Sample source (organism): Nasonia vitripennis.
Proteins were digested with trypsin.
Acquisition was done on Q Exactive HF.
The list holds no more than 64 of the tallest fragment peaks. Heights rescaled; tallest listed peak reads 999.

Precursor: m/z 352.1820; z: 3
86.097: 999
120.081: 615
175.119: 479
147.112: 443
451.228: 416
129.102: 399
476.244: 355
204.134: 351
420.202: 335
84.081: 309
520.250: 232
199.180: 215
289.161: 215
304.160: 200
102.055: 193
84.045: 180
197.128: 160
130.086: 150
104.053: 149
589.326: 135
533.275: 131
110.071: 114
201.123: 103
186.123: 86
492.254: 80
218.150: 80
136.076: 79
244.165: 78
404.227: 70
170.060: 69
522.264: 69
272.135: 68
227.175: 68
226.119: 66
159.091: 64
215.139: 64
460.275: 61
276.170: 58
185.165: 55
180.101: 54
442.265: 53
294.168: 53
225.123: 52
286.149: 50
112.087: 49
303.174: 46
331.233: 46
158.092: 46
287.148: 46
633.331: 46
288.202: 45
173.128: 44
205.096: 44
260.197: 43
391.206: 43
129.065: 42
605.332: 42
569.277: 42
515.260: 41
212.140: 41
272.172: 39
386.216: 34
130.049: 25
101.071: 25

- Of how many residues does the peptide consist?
  Number of residues: 8.

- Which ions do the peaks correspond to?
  {"175.119": "y(1)", "304.160": "y(2)", "451.228": "y(3)", "226.119": "y(3)^2", "522.264": "y(4)", "276.170": "b(2)", "404.227": "b(3)", "533.275": "b(4)", "158.092": "y(1)-NH3", "286.149": "y(2)-H2O", "386.216": "b(3)-H2O", "515.260": "b(4)-H2O", "84.045": "imm(E-H2O)", "84.081": "imm(K-NH3)", "101.071": "imm(Q)", "102.055": "imm(E)", "112.087": "imm(R-NH3)", "120.081": "imm(F)"}

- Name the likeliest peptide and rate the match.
  KFQEAFER - 0.99
Another precursor seems to contribute: FRSELMNR (3+, m/z 351.52): y(2) 289.161, b(3) 391.206, y(3) 420.202, b(4) 520.250, b(5) 633.331